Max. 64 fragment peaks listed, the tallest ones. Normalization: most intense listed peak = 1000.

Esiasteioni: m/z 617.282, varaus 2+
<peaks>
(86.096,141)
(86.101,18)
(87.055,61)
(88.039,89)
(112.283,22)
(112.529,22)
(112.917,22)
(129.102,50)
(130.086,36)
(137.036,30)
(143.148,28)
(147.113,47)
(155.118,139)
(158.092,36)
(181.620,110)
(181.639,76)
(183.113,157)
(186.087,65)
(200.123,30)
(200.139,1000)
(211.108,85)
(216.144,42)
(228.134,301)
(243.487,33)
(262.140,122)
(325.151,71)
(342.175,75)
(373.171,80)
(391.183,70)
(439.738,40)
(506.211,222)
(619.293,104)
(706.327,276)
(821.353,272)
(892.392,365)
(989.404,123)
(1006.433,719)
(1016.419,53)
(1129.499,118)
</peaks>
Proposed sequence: NLNADSIDEDK
ID confidence: almost certain
Molecular formula: C49H80N14O23 | Explained intensity: 82% | Bonds covered: 9 of 10 | Specificity: one end was not made by the enzyme
Fragment ions: 200.139 is a_2 | 1006.433 is y_9 | 892.392 is y_8 | 228.134 is b_2 | 706.327 is y_6 | 821.353 is y_7 | 506.211 is y_4 | 86.096 is imm L/I | 989.404 is y_9-17 | 262.140 is y_2 | 619.293 is y_5 | 88.039 is imm D | 211.108 is b_2-17 | 373.171 is y_3-18 | 342.175 is b_3 | 325.151 is b_3-17 | 391.183 is y_3 | 186.087 is NA internal | 87.055 is a_1 | 129.102 is y_1-18 | 147.113 is y_1 | 130.086 is y_1-17 | 158.092 is NA-28 internal

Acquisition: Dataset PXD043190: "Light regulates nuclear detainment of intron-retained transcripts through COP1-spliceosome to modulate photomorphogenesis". This one is from Arabidopsis thaliana. The sample: genotype: DCS1 overexpression (YFP tag); treatment: immunoprecipitation bait DCS1 (YFP tag). Enzyme used for proteolysis: trypsin. The measurements used Orbitrap Fusion as the mass spectrometer and HCD for fragmentation.